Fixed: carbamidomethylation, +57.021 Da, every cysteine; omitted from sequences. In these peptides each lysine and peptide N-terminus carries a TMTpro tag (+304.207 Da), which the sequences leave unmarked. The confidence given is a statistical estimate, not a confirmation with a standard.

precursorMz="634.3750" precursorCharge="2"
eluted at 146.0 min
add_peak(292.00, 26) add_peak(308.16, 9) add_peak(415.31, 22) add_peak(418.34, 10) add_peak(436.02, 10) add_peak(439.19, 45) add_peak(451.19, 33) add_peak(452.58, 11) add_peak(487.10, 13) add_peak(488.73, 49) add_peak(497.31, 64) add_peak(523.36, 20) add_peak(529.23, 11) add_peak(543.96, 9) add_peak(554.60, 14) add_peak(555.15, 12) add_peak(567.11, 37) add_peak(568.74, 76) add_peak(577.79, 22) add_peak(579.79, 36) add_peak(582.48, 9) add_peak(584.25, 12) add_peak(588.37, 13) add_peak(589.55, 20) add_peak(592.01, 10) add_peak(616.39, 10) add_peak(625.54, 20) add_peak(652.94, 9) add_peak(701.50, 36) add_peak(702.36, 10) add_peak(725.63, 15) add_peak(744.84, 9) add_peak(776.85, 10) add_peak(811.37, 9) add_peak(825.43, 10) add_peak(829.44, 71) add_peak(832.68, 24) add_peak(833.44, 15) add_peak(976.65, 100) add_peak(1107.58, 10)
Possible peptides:
1. IGLIQFCL [99%]
Mass error: +1.9 ppm | Share of listed intensity explained: 40% | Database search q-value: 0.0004 | Order not shown by the fragments: G2-L3, C7-L8
Marked peaks:
add_peak(292.00, 26)(y2) add_peak(308.16, 9)(?) add_peak(415.31, 22)(?) add_peak(418.34, 10)(b1) add_peak(436.02, 10)(?) add_peak(439.19, 45)(y3) add_peak(451.19, 33)(?) add_peak(452.58, 11)(?) add_peak(487.10, 13)(?) add_peak(488.73, 49)(?) add_peak(497.31, 64)(?) add_peak(523.36, 20)(?) add_peak(529.23, 11)(?) add_peak(543.96, 9)(?) add_peak(554.60, 14)(?) add_peak(555.15, 12)(?) add_peak(567.11, 37)(y4) add_peak(568.74, 76)(?) add_peak(577.79, 22)(?) add_peak(579.79, 36)(?) add_peak(582.48, 9)(?) add_peak(584.25, 12)(?) add_peak(588.37, 13)(b3) add_peak(589.55, 20)(?) add_peak(592.01, 10)(?) add_peak(616.39, 10)(?) add_peak(625.54, 20)(precursor-H2O++) add_peak(652.94, 9)(?) add_peak(701.50, 36)(b4) add_peak(702.36, 10)(b4 iso1) add_peak(725.63, 15)(?) add_peak(744.84, 9)(?) add_peak(776.85, 10)(?) add_peak(811.37, 9)(b5-H2O) add_peak(825.43, 10)(?) add_peak(829.44, 71)(b5) add_peak(832.68, 24)(?) add_peak(833.44, 15)(?) add_peak(976.65, 100)(b6) add_peak(1107.58, 10)(?)

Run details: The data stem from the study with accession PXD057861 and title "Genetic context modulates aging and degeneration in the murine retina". This one is from Mus musculus. For digestion, trypsin was used. Instrument: Orbitrap Eclipse (fragmentation by CID). The fragment scans are low resolution (about ±0.5 m/z).